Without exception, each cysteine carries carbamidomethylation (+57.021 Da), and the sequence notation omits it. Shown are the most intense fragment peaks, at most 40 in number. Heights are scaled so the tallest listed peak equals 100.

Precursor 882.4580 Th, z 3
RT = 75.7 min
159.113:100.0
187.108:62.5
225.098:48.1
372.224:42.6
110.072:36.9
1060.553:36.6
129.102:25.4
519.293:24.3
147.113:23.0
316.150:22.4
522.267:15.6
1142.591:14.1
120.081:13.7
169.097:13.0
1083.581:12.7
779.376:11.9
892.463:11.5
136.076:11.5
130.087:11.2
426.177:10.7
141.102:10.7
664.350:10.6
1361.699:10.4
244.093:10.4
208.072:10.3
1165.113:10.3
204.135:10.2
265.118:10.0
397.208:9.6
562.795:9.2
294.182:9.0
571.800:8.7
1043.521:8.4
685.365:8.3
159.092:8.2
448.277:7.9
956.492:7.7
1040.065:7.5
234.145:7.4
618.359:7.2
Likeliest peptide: SHYEVRLASVLNTDPALDSELTSK - 0.90
Backbone bonds with an ion: 12 of 23
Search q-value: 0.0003
Residues whose order the peaks leave open: S1-H2, Y3-A8, L11-N12, T13-D14, P15-A16, S19-E20, L21-T22
Fragment matches: 110.072 [imm H] | 129.102 [y1-H2O] | 130.087 [y1-NH3] | 136.076 [imm Y] | 141.102 [int PA-CO] | 147.113 [y1] | 169.097 [int PA] | 225.098 [b2] | 234.145 [y2] | 397.208 [int DPAL] | 448.277 [y4] | 522.267 [b9^2] | 562.795 [b10-H2O^2] | 571.800 [b10^2] | 664.350 [y6] | 685.365 [b12^2] | 779.376 [y7] | 892.463 [y8] | 956.492 [b8] | 1043.521 [b9] | 1060.553 [y10] | 1142.591 [b10]
Probable co-eluting peptide: SVEYSTVVRPICLPDATHVFPAGK, charge 3, m/z 881.79; its peaks: 187.108 [b2] | 204.135 [y2] | 316.150 [b3] | 372.224 [y4] | 519.293 [y5] | 618.359 [y6]

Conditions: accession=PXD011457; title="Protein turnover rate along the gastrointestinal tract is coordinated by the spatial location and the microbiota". Source organism: Mus musculus. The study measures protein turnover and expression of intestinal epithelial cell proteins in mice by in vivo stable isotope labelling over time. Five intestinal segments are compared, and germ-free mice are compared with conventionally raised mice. Conditions of this sample: fraction: SAX fraction pH 3. Proteolysis was carried out with trypsin. Ion dissociation was performed by HCD.